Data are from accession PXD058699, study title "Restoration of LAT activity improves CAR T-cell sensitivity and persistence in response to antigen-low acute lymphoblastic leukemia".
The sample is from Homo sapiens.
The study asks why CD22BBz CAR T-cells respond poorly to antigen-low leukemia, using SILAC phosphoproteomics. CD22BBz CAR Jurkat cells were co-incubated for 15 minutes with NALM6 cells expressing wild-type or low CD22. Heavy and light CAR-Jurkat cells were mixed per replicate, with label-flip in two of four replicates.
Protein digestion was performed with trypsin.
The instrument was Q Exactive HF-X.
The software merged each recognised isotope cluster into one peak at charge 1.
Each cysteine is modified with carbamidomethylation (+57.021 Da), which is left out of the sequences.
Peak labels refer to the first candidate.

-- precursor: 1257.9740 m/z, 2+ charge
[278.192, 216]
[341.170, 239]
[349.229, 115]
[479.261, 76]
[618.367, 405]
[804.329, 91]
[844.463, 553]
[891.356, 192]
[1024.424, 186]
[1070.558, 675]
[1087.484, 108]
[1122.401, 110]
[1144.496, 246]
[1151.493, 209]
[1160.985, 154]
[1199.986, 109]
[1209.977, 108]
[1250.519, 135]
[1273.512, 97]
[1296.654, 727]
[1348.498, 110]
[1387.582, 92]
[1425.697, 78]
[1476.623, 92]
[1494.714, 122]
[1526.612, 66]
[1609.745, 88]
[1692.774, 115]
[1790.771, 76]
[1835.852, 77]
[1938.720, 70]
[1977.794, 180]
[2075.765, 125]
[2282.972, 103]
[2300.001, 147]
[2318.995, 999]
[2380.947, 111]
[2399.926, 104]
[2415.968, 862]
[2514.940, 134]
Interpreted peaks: y11 (1144.496) | y2 (341.170) | y8 (891.356) | parent (2514.940) | y19-H3PO4 (2075.765) | y10 (1087.484) | y21 (2399.926) | y13 (1387.582) | y7 (804.329) | b4 (479.261) | y18-H3PO4 (1938.720) | b14-H3PO4 (1526.612)
Assignment: DLLHS[+79.9663]EGS[+79.9663]ENEGPVSSSSSDCR[+6.0201]
Match confidence: 90%
Modified residues: phosphorylation on S5, phosphorylation on S8 and a heavy SILAC label on R22 | Mass error: -0.6 ppm | Matched intensity: 18% | Backbone bonds with an ion: 8 of 21 | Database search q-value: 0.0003 | Protein: Serine/threonine-protein phosphatase 4 regulatory subunit 2 (PPP4R2, Q9NY27) | Precursor neutral mass: 2513.933 Da | Residues the ladder does not order: L2-H4, S5-E9, N10-E11, P13-V14, S16-D20, C21-R22